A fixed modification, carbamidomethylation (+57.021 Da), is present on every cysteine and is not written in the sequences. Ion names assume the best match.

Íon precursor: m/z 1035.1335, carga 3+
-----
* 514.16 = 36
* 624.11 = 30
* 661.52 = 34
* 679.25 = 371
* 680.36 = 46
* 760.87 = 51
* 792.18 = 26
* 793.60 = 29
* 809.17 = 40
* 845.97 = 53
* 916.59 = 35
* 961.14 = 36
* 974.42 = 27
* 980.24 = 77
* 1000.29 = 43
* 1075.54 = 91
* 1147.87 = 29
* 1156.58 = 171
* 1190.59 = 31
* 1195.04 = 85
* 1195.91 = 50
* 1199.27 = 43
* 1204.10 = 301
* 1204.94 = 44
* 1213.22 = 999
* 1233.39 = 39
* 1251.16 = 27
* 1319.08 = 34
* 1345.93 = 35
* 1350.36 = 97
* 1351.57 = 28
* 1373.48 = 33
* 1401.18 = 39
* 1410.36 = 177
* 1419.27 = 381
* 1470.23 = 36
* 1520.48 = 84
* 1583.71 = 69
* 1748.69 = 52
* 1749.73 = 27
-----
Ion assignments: y6 at 679.25, y6 M+1 at 680.36, b15++ at 760.87, y7 at 792.18, b22++ at 1156.58, b23-H2O++ at 1204.10, b23++ at 1213.22, b12-H2O at 1233.39, b25++ at 1319.08, b13 at 1350.36, b27-H2O++ at 1410.36, b27++ at 1419.27, b15 at 1520.48, y14 at 1583.71
Suggested sequence: VSCENSPSDTSSVAVGCLAQDFLPDSITF
Certainty: low, 60%

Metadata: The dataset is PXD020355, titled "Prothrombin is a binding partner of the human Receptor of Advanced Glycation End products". This sample is of Homo sapiens origin. Sample details: material: plasma; extract: pull-down eluate, SDS-PAGE gel band, trypsin and chymotrypsin in-gel digest; fraction: gel spot 14. The digest was prepared with chymotrypsin. MS instrument: LTQ Orbitrap | fragmentation: CID. Fragment masses are of low resolution, good to about 0.5 m/z.